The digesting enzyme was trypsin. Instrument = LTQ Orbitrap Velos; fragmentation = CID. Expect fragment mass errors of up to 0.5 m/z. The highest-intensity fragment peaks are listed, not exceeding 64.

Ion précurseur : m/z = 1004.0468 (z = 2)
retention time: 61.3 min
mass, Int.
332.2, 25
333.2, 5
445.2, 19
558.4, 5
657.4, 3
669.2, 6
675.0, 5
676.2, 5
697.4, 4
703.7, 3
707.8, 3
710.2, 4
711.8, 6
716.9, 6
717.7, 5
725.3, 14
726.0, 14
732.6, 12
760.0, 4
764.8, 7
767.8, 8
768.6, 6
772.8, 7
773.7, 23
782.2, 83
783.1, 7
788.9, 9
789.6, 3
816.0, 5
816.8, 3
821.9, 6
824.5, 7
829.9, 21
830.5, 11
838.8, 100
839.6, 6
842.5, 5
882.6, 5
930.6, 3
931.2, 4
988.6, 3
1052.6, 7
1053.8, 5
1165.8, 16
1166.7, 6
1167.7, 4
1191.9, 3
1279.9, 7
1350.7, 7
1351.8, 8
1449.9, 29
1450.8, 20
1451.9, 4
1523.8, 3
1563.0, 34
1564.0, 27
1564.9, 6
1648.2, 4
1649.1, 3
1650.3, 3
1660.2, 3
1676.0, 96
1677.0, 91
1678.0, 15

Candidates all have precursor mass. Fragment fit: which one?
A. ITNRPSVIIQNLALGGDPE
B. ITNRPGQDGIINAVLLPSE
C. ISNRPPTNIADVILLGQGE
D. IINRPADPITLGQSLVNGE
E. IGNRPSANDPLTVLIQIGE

Choose B, ITNRPGQDGIINAVLLPSE. The matched b and y ions number 8 for A, 20 for B, 2 for C, 1 for D and 2 for E.

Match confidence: 99%
Identified fragments: y_3 332.2 | y_4 445.2 | y_5 558.4 | y_6 657.4 | b_15^2 782.2 | y_8-H2O 824.5 | b_16^2 838.8 | y_8 842.5 | b_8 882.6 | b_10 1052.6 | b_10 13C 1053.8 | b_11 1165.8 | b_11 13C 1166.7 | b_12 1279.9 | y_13-NH3 1351.8 | b_14 1449.9 | b_14 13C 1450.8 | b_15 1563.0 | b_15 13C 1564.0 | b_16 1676.0 | b_16 13C 1677.0